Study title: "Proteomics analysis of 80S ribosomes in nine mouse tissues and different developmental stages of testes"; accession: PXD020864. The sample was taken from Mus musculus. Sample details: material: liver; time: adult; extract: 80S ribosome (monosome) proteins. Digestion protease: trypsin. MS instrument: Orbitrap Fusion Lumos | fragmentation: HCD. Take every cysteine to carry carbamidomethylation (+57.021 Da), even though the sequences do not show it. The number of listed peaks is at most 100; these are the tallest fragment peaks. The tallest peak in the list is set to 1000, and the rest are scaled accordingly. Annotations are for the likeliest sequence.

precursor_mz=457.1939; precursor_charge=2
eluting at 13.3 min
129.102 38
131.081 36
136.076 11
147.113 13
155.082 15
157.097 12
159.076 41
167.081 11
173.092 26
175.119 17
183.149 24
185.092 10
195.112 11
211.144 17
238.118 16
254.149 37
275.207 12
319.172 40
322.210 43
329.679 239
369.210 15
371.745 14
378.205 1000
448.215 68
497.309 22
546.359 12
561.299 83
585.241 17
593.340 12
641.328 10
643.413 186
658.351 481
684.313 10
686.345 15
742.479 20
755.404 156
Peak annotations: 175.119 = y1 | 585.241 = y4 | 684.313 = y5 | 136.076 = Y immonium
Hits:
1. DNVCYSR | strong, 90%
Modifications: only the fixed ones
Chemical formula: C36H56N12O14S
Calculated monoisotopic mass: 912.3760 Da
Species: Mus musculus
Precursor neutral mass: 912.373 Da
Residues whose order the peaks leave open: D1-N2, C4-S6
Probably mixed in: ASPPLEGSR, 2+, precursor 457.24. Ions: 159.076 = b2 | 319.172 = y3 | 448.215 = y4 | 561.299 = y5 | 658.351 = y6 | 755.404 = y7